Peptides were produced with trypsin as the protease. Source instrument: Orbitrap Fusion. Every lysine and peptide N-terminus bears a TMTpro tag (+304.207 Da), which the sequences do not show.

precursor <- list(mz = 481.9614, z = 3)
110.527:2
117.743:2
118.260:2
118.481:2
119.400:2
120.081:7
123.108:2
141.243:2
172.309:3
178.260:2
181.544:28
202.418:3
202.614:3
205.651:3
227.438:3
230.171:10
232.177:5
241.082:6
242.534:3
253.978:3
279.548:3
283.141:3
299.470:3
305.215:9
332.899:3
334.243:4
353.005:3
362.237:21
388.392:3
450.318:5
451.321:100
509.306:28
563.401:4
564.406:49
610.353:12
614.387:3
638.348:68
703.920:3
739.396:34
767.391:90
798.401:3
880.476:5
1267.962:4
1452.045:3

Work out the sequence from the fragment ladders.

Converting the precursor at m/z 481.9614 (3+) to neutral mass gives 1442.862 Da.

b fragments, read from the N-terminus, starting with one proton (1.007):
b1 362.237: +361.230 = G with the terminal +304.21
b2 509.306: +147.069 = F
b3 638.348: +129.042 = E
b4 767.391: +129.043 = E
b5 880.476: +113.085 = L/I
MH+ less water exceeds the last b ion by 545.38, corresponding to a gap that fits K(+304.21) + L/I (order open)

Together the steps give GFEEL{545.38}, with each open stretch written as its mass. Any L could be I.

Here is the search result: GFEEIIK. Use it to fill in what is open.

IK(+304.21) accounts for the 545.38 gap (calc. 545.386).
Peptide mass: 1442.863 Da (calculated).

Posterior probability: 98%
Labelled peaks: imm. F = 120.081, whole tag = 305.215, a1 = 334.243, b1 = 362.237, y1 = 451.321, b2 = 509.306, y2 = 564.406, a3 = 610.353, b3 = 638.348, a4 = 739.396, b4 = 767.391, b5 = 880.476